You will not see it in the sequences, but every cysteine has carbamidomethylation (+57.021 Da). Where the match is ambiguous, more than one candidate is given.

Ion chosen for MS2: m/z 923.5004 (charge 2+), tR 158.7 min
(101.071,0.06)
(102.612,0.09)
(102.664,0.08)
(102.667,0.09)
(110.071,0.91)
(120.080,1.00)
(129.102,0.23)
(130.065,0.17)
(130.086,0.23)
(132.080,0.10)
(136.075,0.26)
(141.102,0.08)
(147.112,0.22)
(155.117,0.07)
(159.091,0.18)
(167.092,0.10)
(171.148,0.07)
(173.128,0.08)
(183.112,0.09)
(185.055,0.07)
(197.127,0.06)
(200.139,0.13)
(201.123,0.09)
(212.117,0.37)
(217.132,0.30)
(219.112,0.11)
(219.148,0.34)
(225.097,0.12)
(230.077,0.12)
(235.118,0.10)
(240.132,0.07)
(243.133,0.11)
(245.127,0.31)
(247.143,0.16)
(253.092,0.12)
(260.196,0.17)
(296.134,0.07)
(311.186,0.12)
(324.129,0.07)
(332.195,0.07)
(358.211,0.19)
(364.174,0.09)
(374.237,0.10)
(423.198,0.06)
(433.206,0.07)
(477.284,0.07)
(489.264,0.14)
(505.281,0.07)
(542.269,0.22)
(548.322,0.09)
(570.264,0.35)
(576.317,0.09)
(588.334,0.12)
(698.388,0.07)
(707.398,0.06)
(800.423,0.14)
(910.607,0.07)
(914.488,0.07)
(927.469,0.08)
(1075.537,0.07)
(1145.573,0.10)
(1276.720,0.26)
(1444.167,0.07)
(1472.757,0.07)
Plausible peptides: {"FVADHPFLFAIVDNLK": 0.99}
Monoisotopic mass: 1844.9825 Da; Mass error: +2.0 ppm; Explained intensity: 69%; Bond coverage: 10 of 15; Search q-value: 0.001
Fragment assignments:
(101.071,0.06) <?>
(102.612,0.09) <?>
(102.664,0.08) <?>
(102.667,0.09) <?>
(110.071,0.91) <immonium H>
(120.080,1.00) <immonium F>
(129.102,0.23) <y(1)-H2O>
(130.065,0.17) <?>
(130.086,0.23) <y(1)-NH3>
(132.080,0.10) <?>
(136.075,0.26) <?>
(141.102,0.08) <?>
(147.112,0.22) <y(1)>
(155.117,0.07) <?>
(159.091,0.18) <?>
(167.092,0.10) <?>
(171.148,0.07) <?>
(173.128,0.08) <?>
(183.112,0.09) <?>
(185.055,0.07) <?>
(197.127,0.06) <?>
(200.139,0.13) <?>
(201.123,0.09) <?>
(212.117,0.37) <?>
(217.132,0.30) <int. PF-CO>
(219.112,0.11) <int. FA>
(219.148,0.34) <a(2)>
(225.097,0.12) <int. DH-CO>
(230.077,0.12) <int. DN>
(235.118,0.10) <int. HP>
(240.132,0.07) <?>
(243.133,0.11) <?>
(245.127,0.31) <int. PF>
(247.143,0.16) <b(2)>
(253.092,0.12) <int. DH>
(260.196,0.17) <y(2)>
(296.134,0.07) <?>
(311.186,0.12) <?>
(324.129,0.07) <int. ADH>
(332.195,0.07) <int. LFA>
(358.211,0.19) <int. PFL>
(364.174,0.09) <?>
(374.237,0.10) <y(3)>
(423.198,0.06) <int. VADH>
(433.206,0.07) <b(4)>
(477.284,0.07) <?>
(489.264,0.14) <y(4)>
(505.281,0.07) <int. PFLF>
(542.269,0.22) <a(5)>
(548.322,0.09) <?>
(570.264,0.35) <b(5)>
(576.317,0.09) <int. PFLFA>
(588.334,0.12) <y(5)>
(698.388,0.07) <y(12)-H2O++>
(707.398,0.06) <y(12)++>
(800.423,0.14) <y(14)++>
(910.607,0.07) <?>
(914.488,0.07) <p-H2O++>
(927.469,0.08) <b(8)>
(1075.537,0.07) <?>
(1145.573,0.10) <b(10)>
(1276.720,0.26) <y(11)>
(1444.167,0.07) <?>
(1472.757,0.07) <b(13)>

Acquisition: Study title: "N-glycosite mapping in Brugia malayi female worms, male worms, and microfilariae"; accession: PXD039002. This sample is of Brugia malayi origin. Experimental condition: material: microfilariae; time: microfilariae; treatment: PNGase F deglycosylation in 18O water; extract: total tryptic peptides (no enrichment). The proteins were cleaved with trypsin. Instrument used: Q Exactive. Fragmentation used: HCD.